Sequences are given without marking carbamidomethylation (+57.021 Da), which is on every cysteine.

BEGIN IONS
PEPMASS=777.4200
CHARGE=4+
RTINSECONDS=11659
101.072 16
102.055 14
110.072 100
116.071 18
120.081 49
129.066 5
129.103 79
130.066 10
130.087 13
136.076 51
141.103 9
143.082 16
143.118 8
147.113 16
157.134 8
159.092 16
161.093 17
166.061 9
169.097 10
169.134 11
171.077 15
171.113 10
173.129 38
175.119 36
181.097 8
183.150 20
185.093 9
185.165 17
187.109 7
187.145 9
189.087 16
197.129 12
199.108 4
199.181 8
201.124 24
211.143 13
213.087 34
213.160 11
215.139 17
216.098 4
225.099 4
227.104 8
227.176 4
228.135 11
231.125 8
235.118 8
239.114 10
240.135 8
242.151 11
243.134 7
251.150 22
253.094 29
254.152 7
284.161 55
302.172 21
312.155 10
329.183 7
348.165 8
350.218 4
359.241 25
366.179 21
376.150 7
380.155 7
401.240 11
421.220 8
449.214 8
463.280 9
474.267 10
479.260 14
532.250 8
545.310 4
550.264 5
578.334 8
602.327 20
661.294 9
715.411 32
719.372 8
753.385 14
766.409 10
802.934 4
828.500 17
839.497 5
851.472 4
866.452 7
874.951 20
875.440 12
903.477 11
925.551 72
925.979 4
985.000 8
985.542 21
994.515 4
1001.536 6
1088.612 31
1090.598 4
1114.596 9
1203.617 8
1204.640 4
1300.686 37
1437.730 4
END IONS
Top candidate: STLVLHDLLKHTPVDHPDYPLLQDALR (0.99)
Modified residues: none | Calculated monoisotopic mass: 3105.6611 Da | Precursor error: -3.3 ppm | Bonds covered: 16 of 26 | Protein match: Active breakpoint cluster region-related protein (ABR, Q12979) | Organism: Homo sapiens | Observed mass: 3105.651 Da | Order not fixed by the main ion series: S1-T2, L5-D7, L9-T12, P13-D15, P17-D18, A25-L26
Fragment assignments:
| m/z | ion |
|---|---|
| 101.072 | immonium Q |
| 110.072 | immonium H |
| 136.076 | immonium Y |
| 161.093 | a2+ |
| 169.134 | int(PV-CO) |
| 171.077 | b2-H2O+ |
| 171.113 | int(TP-CO) |
| 175.119 | y1+ |
| 181.097 | int(TP-H2O) |
| 183.150 | int(PL-CO) |
| 185.093 | int(PD-CO) |
| 185.165 | int(LV-CO) |
| 187.145 | int(TL-CO) |
| 189.087 | b2+ |
| 197.129 | int(PV) |
| 199.108 | int(TP) |
| 199.181 | int(LL-CO) |
| 211.143 | int(PL) |
| 213.087 | int(PD) |
| 213.160 | int(LV) |
| 215.139 | int(TL) |
| 225.099 | int(HD-CO) |
| 227.176 | int(LL) |
| 235.118 | int(HP) |
| 239.114 | int(HT) |
| 242.151 | int(LQ) |
| 251.150 | int(LH) |
| 253.094 | int(HD) |
| 284.161 | b3-H2O+ |
| 302.172 | b3+ |
| 312.155 | int(PVD) |
| 350.218 | int(VLH) |
| 359.241 | y3+ |
| 366.179 | int(LHD) |
| 376.150 | int(PDY) |
| 401.240 | b4+ |
| 449.214 | int(PVDH) |
| 463.280 | y8++ |
| 474.267 | y4+ |
| 479.260 | int(LHDL) |
| 602.327 | y5+ |
| 661.294 | int(PVDHPD) |
| 715.411 | y6+ |
| 719.372 | y12++ |
| 766.409 | b7+ |
| 828.500 | y7+ |
| 866.452 | y15-NH3++ |
| 874.951 | y15++ |
| 925.551 | y8+ |
| 985.000 | y17-H2O++ |
| 1001.536 | b18-NH3++ |
| 1088.612 | y9+ |
| 1114.596 | y19++ |
| 1300.686 | y11+ |

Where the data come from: Taxon: Homo sapiens. Sample conditions: material: peripheral blood mononuclear cells; treatment: inflammatory stimulation; extract: cytoplasmic protein fraction; method: Q Exactive, shotgun LC-MS/MS. Digestion: trypsin. Fragmentation = HCD.